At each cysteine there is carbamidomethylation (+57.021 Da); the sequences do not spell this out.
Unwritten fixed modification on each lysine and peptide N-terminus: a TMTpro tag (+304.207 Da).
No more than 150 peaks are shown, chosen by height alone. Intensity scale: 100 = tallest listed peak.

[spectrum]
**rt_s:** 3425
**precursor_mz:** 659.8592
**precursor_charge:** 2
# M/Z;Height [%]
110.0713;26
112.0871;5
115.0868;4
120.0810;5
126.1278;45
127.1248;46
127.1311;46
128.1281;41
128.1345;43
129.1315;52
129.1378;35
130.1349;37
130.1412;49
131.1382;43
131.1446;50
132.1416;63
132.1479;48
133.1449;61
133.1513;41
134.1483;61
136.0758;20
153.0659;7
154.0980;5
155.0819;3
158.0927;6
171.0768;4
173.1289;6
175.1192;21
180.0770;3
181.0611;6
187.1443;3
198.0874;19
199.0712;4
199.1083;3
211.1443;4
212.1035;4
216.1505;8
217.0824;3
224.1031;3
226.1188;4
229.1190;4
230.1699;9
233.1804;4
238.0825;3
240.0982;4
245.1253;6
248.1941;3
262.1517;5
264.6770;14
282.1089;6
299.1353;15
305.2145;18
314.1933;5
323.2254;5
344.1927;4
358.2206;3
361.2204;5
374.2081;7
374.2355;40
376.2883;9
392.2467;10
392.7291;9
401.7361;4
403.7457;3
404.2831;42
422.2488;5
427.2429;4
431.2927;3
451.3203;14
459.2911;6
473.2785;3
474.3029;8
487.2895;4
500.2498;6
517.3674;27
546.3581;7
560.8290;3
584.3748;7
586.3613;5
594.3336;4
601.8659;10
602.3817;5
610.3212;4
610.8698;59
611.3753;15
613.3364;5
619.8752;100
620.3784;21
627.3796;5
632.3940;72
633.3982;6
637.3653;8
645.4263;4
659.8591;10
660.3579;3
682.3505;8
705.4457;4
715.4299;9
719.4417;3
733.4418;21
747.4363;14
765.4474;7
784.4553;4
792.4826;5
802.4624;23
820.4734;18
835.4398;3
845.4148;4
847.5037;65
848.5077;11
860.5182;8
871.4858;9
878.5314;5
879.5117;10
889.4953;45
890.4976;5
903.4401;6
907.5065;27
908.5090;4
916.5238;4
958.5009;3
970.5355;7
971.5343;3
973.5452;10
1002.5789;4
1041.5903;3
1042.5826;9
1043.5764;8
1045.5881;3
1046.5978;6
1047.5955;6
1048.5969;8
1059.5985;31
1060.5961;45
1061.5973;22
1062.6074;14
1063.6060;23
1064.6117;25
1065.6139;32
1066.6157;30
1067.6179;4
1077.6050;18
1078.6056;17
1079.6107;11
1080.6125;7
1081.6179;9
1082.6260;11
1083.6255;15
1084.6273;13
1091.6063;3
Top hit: S[+79.9663]PLYLVSR
Est. probability: 0.99
PTMs: phosphorylation on S1 | Elemental formula: C51[13C]7H97N12[15N]2O18P | Theoretical neutral mass: 1317.7018 Da | Matched intensity: 46% | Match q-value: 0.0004 | Measured neutral mass: 1317.704 Da | Residues the ladder does not order: P2-L3
Assignments: 112.0871 [imm R-NH3] | 126.1278 [reporter ion] | 127.1248 [reporter ion] | 127.1311 [reporter ion] | 128.1281 [reporter ion] | 128.1345 [reporter ion] | 129.1315 [reporter ion] | 129.1378 [reporter ion] | 130.1349 [reporter ion] | 130.1412 [reporter ion] | 131.1382 [reporter ion] | 131.1446 [reporter ion] | 132.1416 [reporter ion] | 132.1479 [reporter ion] | 133.1449 [reporter ion] | 133.1513 [reporter ion] | 134.1483 [reporter ion] | 136.0758 [imm Y] | 158.0927 [y1-NH3+] | 175.1192 [y1+] | 245.1253 [y2-NH3+] | 262.1517 [y2+] | 305.2145 [tag ion] | 344.1927 [y3-NH3+] | 361.2204 [y3+] | 474.3029 [y4+] | 584.3748 [b3-H3PO4+] | 610.8698 [precursor-H3PO4++] | 611.3753 [precursor-H3PO4++ iso1] | 637.3653 [y5+] | 659.8591 [precursor++] | 660.3579 [precursor++ iso1] | 682.3505 [b3+] | 747.4363 [b4-H3PO4+] | 845.4148 [b4+] | 847.5037 [y7+] | 848.5077 [y7+ iso1] | 860.5182 [b5-H3PO4+] | 958.5009 [b5+]

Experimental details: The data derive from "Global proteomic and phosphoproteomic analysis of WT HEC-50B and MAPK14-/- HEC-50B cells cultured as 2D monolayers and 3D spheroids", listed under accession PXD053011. The material is from Homo sapiens. Sample details: strain: HEC-50B; material: cells; time: 12 days culture; extract: phosphopeptides (Fe-NTA enrichment); mixed conditions: wild type and MAPK14 knockout, 2D monolayer and 3D spheroid; fraction: 2. Digestion: trypsin. Tandem mass spectra were obtained on Orbitrap Exploris 480 by means of HCD fragmentation.